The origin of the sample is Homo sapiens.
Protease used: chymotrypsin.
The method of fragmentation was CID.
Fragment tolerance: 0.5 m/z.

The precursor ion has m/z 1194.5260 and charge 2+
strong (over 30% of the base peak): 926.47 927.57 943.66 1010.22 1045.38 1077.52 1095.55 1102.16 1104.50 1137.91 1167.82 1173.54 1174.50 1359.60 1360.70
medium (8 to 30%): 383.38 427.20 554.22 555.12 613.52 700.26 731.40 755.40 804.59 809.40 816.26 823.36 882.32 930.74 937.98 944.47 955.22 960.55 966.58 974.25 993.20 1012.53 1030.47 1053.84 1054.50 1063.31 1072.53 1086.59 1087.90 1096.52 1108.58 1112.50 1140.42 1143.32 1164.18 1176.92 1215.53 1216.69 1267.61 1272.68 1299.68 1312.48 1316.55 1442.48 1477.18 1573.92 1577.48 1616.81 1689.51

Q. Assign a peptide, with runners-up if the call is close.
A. NALQSGNSQESVTEQDSKDSTY
Estimated probability: 99%
Close rivals: none found

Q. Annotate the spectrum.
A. b4 (427.20), b6-NH3 (554.22), y5 (613.52), y6 (700.26), b8-NH3 (755.40), b9-H2O (882.32), y8-NH3 (926.47), y8-NH3 isotope (927.57), y17++ (937.98), y8 (943.66), y8 isotope (944.47), b19++ (1010.22), b10-NH3 (1012.53), y19++ (1045.38), y9-H2O (1054.50), y9 (1072.53), y20++ (1102.16), y21++ (1137.91), y10 (1173.54), y10 isotope (1174.50), b12 (1215.53), b12 isotope (1216.69), y11 (1272.68), b13-NH3 (1299.68), b13 (1316.55), y12 (1359.60), y12 isotope (1360.70), b15 (1573.92), y14 (1616.81)